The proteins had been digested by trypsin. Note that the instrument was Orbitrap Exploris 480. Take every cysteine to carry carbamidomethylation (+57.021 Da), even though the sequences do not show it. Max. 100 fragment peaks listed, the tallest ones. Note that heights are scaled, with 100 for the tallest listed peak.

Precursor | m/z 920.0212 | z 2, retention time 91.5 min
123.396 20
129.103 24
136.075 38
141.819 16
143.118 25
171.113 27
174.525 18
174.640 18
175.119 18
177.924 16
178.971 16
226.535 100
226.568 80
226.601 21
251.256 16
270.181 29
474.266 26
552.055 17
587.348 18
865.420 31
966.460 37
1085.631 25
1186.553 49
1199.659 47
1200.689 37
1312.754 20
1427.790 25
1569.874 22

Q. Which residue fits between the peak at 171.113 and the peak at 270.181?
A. Between the peaks lies a gap of 99.068, matching valine (V), for which the residue mass is 99.068.

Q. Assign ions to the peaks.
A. 175.12 y1, 474.27 y4, 587.35 y5, 1085.63 y10, 1199.66 y11, 1312.75 y12, 1427.79 y13, 1569.87 y15, 171.11 b2, 270.18 b3, 143.12 a2

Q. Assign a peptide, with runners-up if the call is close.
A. GIVAADINASQIVLGLER
ID confidence: very strong

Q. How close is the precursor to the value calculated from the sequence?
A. Compared with the calculated m/z (920.0204), the error amounts to +0.9 ppm.

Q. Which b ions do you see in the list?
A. b2 and b3.

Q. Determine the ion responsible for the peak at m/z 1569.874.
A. m/z: 1569.874 | Ion: y15 | Description: the last 15 residues (AADINASQIVLGLER), charge 1+

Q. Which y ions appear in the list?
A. y1, y4, y5, y10, y11, y12, y13 and y15.